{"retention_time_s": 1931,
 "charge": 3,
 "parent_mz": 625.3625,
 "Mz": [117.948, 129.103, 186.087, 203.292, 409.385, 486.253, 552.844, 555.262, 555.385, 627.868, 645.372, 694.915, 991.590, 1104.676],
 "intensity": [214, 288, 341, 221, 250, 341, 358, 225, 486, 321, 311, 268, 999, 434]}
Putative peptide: VGDTLVGQIGEIHPLVVK
Certainty: 0.90
Other possibilities: none in contention
Elemental formula: C85H144N22O25; Share of listed intensity explained: 69%; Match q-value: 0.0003; Protein's organism: Eubacterium maltosivorans; Order taken from the database: V1-L5, V6-Q8, G10-H13, P14-K18
Annotated peaks:
555.385 → y5
991.590 → y9
1104.676 → y10 +I
552.844 → y10++
694.915 → y13++ +VGQ
486.253 → b5
129.103 → a2
186.087 → int. GQ

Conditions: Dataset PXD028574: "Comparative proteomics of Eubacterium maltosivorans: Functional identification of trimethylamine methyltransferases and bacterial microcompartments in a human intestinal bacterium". This one is from Eubacterium maltosivorans. Recorded for this sample: material: cells; medium: basal medium with 2.5 g/L peptone and 2.5 g/L yeast extract; treatment: carnitine; dose: 20 mM; time: late exponential phase. The proteins had been digested by trypsin. Fragmentation by HCD; spectra measured on Orbitrap Exploris 480.